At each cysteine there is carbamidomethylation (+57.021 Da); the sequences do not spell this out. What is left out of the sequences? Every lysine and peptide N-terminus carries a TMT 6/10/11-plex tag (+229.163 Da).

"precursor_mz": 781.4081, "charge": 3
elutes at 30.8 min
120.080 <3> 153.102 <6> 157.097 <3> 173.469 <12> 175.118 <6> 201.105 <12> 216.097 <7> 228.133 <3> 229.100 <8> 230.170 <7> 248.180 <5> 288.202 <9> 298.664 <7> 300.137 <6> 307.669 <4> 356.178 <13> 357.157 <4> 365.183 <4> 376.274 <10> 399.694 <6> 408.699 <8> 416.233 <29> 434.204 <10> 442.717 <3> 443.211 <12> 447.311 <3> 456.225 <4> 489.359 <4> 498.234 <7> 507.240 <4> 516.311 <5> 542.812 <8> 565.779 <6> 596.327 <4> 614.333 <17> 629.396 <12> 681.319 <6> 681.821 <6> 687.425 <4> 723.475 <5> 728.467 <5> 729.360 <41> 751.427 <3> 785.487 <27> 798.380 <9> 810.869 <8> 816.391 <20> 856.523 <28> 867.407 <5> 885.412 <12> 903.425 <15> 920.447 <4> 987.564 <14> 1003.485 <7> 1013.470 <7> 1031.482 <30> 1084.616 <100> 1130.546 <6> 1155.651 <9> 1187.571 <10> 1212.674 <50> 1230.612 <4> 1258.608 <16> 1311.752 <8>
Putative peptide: ADPTDSSQVGAPMAGVLVELR (99%)
Mods: only the fixed ones; Precursor error: -5.4 ppm; Bonds covered: 17 of 20; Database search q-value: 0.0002; Source protein: Pyruvate carboxylase (CTHT_0073000, G0SHQ5); Residues: 1113-1133; Organism: Chaetomium thermophilum; Observed mass: 2341.202 Da
Identified fragments: 175.118 -> y1, 288.202 -> y2, 516.311 -> y4, 629.396 -> y5, 728.467 -> y6, 785.487 -> y7, 856.523 -> y8, 987.564 -> y9, 1084.616 -> y10, 542.812 -> y10++, 1155.651 -> y11, 1212.674 -> y12, 1311.752 -> y13, 416.233 -> b2, 614.333 -> b4, 729.360 -> b5, 816.391 -> b6, 903.425 -> b7, 1031.482 -> b8, 1130.546 -> b9, 1187.571 -> b10, 1258.608 -> b11, 596.327 -> b4-H2O, 798.380 -> b6-H2O, 885.412 -> b7-H2O, 1013.470 -> b8-H2O, 1003.485 -> a8, 1230.612 -> a11, 157.097 -> internal VG, 201.105 -> internal PM-CO, 216.097 -> internal SQ, 228.133 -> internal QV, 229.100 -> internal PM, 300.137 -> internal APM, 357.157 -> internal GAPM, 456.225 -> internal PMAGV, 230.170 -> tag ion

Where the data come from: The sample was taken from Thermochaetoides thermophila. Recorded for this sample: strain: CGMCC 3.17990; material: mycelium; medium: CCM medium; time: 3 days growth; temperature: 30, 50 and 55 °C mixed in one TMT set; fraction: 15. Cleavage enzyme: trypsin. Instrument = Q Exactive Plus; fragmentation = HCD.